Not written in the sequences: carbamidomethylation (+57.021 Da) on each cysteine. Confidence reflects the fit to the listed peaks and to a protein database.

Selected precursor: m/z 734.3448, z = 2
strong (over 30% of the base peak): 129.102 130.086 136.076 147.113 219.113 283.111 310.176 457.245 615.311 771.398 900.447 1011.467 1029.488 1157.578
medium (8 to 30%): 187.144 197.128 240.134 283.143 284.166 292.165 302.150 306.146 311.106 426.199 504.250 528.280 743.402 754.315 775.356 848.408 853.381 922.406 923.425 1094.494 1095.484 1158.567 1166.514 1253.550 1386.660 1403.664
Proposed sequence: M[Oxidation]YKEEGVSAFYK
Reliability: 0.99
Mods: oxidation on M1
Elemental formula: C67H98N14O21S
Calculated mass: 1466.6752 Da
Intensity explained: 74%
Backbone bonds with an ion: 10 of 11
Neutral mass: 1466.675 Da
Identified fragments: 129.102 is y1-H2O+, 130.086 is y1-NH3+, 136.076 is immonium Y, 147.113 is y1+, 219.113 is int(AF), 283.111 is a2+, 292.165 is y2-H2O+, 306.146 is int(SAF), 310.176 is y2+, 311.106 is b2+, 457.245 is y3+, 528.280 is y4+, 615.311 is y5+, 754.315 is b6+, 771.398 is y7+, 853.381 is b7+, 900.447 is y8+, 922.406 is b8-H2O+, 1011.467 is y9-H2O+, 1029.488 is y9+, 1157.578 is y10+

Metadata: The study traces how sperm conjugation evolved across arthropods and uses comparative proteomics of spermatostyles (sperm conjugate structures) from true bugs to test for molecular convergence with beetles. Spermatostyles pooled from several males were prepared in two replicate samples per species, each split into four gel slices. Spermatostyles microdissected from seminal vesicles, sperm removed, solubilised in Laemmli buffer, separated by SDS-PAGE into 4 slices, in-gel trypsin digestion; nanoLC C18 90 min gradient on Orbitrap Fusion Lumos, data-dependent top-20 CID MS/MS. The sample: organism: Cuerna striata; material: spermatostyles (pooled from several males); extract: SDS-PAGE gel slice, in-gel tryptic digest; fraction: gel slice 4. Digestion of the proteins employed trypsin. Acquisition instrument: Orbitrap Fusion Lumos.